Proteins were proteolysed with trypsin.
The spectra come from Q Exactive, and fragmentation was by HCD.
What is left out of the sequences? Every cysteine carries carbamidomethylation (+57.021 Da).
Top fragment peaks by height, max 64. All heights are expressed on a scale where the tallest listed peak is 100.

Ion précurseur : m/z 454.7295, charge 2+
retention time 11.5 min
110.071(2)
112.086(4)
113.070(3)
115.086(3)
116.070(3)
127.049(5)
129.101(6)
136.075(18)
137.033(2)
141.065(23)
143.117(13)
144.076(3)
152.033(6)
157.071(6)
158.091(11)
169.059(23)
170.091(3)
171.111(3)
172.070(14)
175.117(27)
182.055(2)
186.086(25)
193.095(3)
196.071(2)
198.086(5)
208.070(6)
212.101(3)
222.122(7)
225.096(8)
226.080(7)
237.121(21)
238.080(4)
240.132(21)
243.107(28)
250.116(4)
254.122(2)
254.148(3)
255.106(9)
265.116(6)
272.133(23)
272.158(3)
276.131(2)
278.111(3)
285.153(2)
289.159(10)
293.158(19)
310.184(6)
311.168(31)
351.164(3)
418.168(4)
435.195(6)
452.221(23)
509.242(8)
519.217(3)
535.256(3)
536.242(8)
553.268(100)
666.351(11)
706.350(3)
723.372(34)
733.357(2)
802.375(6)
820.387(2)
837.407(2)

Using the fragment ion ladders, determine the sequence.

The precursor, m/z 454.7295 with charge state 2+, has neutral mass 907.444 Da.

y fragments, read from the C-terminus, starting with one water and one proton (19.018):
y1 175.117: +156.099 = R
y2 289.159: +114.042 = N
y3 452.221: +163.062 = Y
y4 553.268: +101.047 = T
y5 666.351: +113.083 = L/I
y6 723.372: +57.021 = G
y7 837.407: +114.035 = N
MH+ exceeds the last y ion by 71.04, corresponding to A

b series (read from the N-terminus; start 1.007, a proton):
b2 186.086: +185.079 = maybe A + N, or G + Q; order not shown
b3 243.107: +57.021 = G

ANGITYNR matches; calculated mass 907.451 Da. The steps do not tell L from I, so the letters chosen there are not shown by the ladders.

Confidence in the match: confident, 99%
Peak assignments:
ion	m/z
imm(R-NH3)	112.086
imm(Y)	136.075
int GI-CO	143.117
int NG-CO	144.076
a(2)	158.091
b(2)-NH3	169.059
int GI	171.111
int NG	172.070
y(1)	175.117
b(2)	186.086
b(3)-H2O	225.096
b(3)-NH3	226.080
int TY-CO	237.121
b(3)	243.107
int YN-CO	250.116
int GIT-H2O	254.148
int TY	265.116
y(2)-NH3	272.133
int GIT	272.158
int YN	278.111
int NGI	285.153
y(2)	289.159
y(3)-NH3	435.195
y(3)	452.221
y(4)-H2O	535.256
y(4)-NH3	536.242
y(4)	553.268
y(5)	666.351
y(6)-NH3	706.350
y(6)	723.372
y(7)-NH3	820.387
y(7)	837.407